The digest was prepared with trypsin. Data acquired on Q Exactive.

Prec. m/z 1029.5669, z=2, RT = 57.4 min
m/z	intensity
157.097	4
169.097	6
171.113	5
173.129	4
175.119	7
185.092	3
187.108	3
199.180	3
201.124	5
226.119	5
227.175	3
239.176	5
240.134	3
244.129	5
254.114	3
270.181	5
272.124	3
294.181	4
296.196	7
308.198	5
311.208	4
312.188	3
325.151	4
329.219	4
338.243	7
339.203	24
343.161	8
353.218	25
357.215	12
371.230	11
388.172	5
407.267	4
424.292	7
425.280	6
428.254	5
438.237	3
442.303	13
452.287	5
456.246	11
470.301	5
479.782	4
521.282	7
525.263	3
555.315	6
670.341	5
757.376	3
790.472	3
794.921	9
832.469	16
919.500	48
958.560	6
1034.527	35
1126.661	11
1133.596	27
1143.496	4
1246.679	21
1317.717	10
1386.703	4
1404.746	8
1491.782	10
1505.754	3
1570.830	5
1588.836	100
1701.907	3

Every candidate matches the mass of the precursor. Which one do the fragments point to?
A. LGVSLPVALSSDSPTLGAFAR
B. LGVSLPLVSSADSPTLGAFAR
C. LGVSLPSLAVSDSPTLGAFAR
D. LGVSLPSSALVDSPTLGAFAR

LGVSLPSSALVDSPTLGAFAR, candidate D. Matched b and y ions by option: 13 for A, 13 for B, 14 for C and 17 for D.

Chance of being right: 0.99
Ion assignments: 175.119 = y1, 521.282 = y5, 832.469 = y8, 919.500 = y9, 1034.527 = y10, 1133.596 = y11, 1246.679 = y12, 1317.717 = y13, 1404.746 = y14, 1491.782 = y15, 1588.836 = y16, 794.921 = y16^2, 1701.907 = y17, 171.113 = b2, 270.181 = b3, 357.215 = b4, 470.301 = b5, 1570.830 = y16-H2O, 339.203 = b4-H2O, 452.287 = b5-H2O, 329.219 = a4, 442.303 = a5, 157.097 = int. GV, 169.097 = int. VS-H2O, 173.129 = int. SL-CO, 185.092 = int. PS, 187.108 = int. VS, 201.124 = int. SL, 226.119 = int. GVS-H2O, 244.129 = int. GVS, 254.114 = int. PSS-H2O, 272.124 = int. PSS, 343.161 = int. PSSA, 371.230 = int. SALV, 456.246 = int. PSSAL, 555.315 = int. PSSALV